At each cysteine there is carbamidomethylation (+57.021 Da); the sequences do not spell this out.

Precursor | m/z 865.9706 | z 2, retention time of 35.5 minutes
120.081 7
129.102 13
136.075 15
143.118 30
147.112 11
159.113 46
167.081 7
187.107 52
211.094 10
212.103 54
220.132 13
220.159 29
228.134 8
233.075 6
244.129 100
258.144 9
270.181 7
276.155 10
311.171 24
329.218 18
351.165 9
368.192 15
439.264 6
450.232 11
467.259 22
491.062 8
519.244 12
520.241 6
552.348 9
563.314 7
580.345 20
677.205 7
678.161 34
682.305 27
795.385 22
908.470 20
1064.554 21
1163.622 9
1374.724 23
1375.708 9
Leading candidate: SVGIPNVGVIIYNEEK (confidence 99%)
Calculated mass: 1729.9251 Da | Precursor mass error: +0.9 ppm | Matched intensity: 70% | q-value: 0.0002 | Organism: Plasmodium falciparum | Measured neutral mass: 1729.927 Da | Stretches of unproven order: S1-V2, P5-N6, G8-V9, N13-E14
Fragment annotation:
129.102	y1-H2O
136.075	Y immonium
147.112	y1
159.113	a2
187.107	b2
212.103	internal-PN
244.129	b3
258.144	y2-H2O
270.181	internal-VGI
276.155	y2
311.171	internal-PNV
368.192	internal-PNVG
467.259	internal-PNVGV
519.244	y4
520.241	internal-IYNE
580.345	internal-PNVGVI
682.305	y5
795.385	y6
908.470	y7
1064.554	y9
1163.622	y10
1374.724	y12

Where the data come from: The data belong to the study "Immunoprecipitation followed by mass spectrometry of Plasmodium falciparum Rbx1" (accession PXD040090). Sampled organism(s): Plasmodium falciparum 3D7. Sample conditions: genotype: episomal PfRbx1-myc expression; treatment: Myc-Trap immunoprecipitation; extract: anti-Myc immunoprecipitate eluate. Protease: trypsin. Instrument and fragmentation method: Q Exactive HF, HCD.